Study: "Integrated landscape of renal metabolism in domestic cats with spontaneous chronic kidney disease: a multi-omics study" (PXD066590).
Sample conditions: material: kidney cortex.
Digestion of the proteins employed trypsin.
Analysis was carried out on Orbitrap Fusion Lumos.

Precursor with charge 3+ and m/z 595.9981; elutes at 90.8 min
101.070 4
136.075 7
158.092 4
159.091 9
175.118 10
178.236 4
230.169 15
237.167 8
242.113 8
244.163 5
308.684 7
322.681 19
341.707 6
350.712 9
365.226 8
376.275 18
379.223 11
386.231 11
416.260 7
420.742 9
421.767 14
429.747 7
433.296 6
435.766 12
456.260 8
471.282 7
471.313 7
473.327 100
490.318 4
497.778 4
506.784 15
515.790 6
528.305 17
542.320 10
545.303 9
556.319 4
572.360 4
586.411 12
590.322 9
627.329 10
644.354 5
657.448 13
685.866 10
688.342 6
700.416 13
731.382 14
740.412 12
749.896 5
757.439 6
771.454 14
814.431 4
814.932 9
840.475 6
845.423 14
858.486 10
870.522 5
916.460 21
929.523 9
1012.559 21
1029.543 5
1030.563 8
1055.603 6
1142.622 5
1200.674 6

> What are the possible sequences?
[TMT6plex]-REELIANWEQIR
P(correct): 99%

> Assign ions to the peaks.
* 175.118 = y1 +R
* 416.260 = y3 +QI
* 545.303 = y4 +E
* 731.382 = y5 +W
* 845.423 = y6 +N
* 916.460 = y7 +A
* 1029.543 = y8 +I
* 1142.622 = y9 +L
* 644.354 = b3 +[TMT6plex]-REE
* 322.681 = b3²⁺
* 757.439 = b4 +L
* 379.223 = b4²⁺
* 870.522 = b5 +I
* 435.766 = b5²⁺
* 471.282 = b6²⁺ +A
* 1055.603 = b7 +N
* 528.305 = b7²⁺
* 685.866 = b9²⁺ +WE
* 749.896 = b10²⁺ +Q
* 158.092 = y1-NH3
* 627.329 = b3-NH3
* 740.412 = b4-NH3
* 590.322 = p-NH3³⁺
* 101.070 = Imm-Q
* 159.091 = Imm-W
* 230.169 = tag ion
Further peaks fit a co-eluting peptide: [TMT6plex]-LQTQASATVAIPK[TMT6plex] (3+), giving y1 376.275, b2 471.313, y2 473.327, b3 572.360, y3 586.411, y4 657.448, b4 700.416, b5 771.454, b6 858.486, b7 929.523, b8 1030.563, b10 1200.674